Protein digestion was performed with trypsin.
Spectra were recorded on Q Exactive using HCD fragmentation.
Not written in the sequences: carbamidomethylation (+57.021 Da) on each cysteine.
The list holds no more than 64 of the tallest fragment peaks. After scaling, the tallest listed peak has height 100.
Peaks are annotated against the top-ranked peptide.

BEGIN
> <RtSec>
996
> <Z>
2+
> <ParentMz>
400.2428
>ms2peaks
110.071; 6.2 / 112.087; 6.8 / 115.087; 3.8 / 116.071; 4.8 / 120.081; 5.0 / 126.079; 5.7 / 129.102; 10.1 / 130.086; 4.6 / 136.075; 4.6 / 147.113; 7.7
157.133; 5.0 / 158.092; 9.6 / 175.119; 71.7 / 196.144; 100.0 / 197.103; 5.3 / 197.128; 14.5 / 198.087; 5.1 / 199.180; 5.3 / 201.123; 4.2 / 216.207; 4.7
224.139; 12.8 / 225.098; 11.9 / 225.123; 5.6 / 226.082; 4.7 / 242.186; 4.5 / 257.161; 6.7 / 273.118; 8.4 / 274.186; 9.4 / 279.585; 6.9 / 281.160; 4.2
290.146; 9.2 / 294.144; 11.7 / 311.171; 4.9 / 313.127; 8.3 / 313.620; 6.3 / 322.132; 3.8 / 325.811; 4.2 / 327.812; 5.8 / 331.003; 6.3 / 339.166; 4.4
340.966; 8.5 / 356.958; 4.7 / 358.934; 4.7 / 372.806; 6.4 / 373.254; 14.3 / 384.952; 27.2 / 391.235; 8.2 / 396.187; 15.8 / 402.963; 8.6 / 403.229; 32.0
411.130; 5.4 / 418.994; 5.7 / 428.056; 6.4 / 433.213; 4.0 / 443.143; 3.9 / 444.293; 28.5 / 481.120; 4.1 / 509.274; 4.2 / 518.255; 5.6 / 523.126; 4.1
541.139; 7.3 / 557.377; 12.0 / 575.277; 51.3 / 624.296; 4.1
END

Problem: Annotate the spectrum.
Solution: y1 175.119 | y2 274.186 | y3 373.254 | y4 444.293 | y5 557.377 | y1-NH3 158.092 | y2-NH3 257.161 | b2-H2O 225.098 | b2-NH3 226.082 | b3-NH3 339.166 | b5-NH3 509.274 | prec-H2O^2+ 391.235 | imm(R-NH3) 112.087

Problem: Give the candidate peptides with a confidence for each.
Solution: QNIAVVR (almost certain, 99%)

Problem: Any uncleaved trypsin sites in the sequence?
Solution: Missed cleavages: none.

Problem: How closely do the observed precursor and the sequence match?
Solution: Theoretical m/z = 400.2429, thus error = -0.2 ppm.

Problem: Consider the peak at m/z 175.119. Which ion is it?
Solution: Peak m/z 175.119 -> y1: the last residue (R), charge 1+.